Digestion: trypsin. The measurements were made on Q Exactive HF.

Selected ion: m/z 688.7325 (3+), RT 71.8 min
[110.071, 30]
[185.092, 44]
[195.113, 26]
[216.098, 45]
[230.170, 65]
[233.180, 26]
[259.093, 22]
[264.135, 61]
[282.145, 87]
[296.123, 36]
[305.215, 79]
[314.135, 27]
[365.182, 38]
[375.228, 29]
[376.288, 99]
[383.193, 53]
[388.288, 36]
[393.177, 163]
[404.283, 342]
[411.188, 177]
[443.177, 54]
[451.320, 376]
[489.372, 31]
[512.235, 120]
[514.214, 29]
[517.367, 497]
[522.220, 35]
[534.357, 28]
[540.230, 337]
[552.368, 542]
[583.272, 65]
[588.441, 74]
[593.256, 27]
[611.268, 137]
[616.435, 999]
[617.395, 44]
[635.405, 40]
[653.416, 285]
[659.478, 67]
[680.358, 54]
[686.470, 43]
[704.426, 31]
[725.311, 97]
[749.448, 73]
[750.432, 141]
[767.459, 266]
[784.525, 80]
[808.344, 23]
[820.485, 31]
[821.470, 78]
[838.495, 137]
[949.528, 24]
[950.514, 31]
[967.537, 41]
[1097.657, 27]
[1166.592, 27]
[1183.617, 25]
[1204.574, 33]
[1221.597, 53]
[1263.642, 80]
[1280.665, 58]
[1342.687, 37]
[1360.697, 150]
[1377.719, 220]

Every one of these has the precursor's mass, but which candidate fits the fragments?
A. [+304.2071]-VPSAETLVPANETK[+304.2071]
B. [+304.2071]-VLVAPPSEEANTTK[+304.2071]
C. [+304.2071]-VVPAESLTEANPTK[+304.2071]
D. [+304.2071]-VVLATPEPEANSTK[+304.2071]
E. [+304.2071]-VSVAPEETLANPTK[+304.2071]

(B)

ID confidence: very high, 99%
Explained peaks:
mz,ion
616.435,b3
552.368,y2
517.367,b2
451.320,y1
404.283,b1
540.230,internal-PPSEE
653.416,y3
767.459,y4
1377.719,y10
411.188,internal-PPSE
1360.697,y10-NH3
750.432,y4-NH3
611.268,internal-PPSEEA
838.495,y5
376.288,a1
282.145,internal-PPS
1263.642,y9-NH3
784.525,b5
305.215,whole tag
821.470,y5-NH3
588.441,a3
749.448,y4-H2O
264.135,internal-PPS-H2O
1280.665,y9
443.177,internal-PSEE
680.358,y10-H2O++
216.098,internal-NT
185.092,internal-PS
967.537,y6
635.405,y3-H2O
296.123,internal-PSE-H2O
489.372,a2
950.514,y6-NH3
820.485,y5-H2O
375.228,y4-H2O++
514.214,internal-PSEEA
534.357,y2-H2O
314.135,internal-PSE
1166.592,y8-NH3
1097.657,b8
195.113,internal-PP
1183.617,y8
949.528,y6-H2O
259.093,internal-EE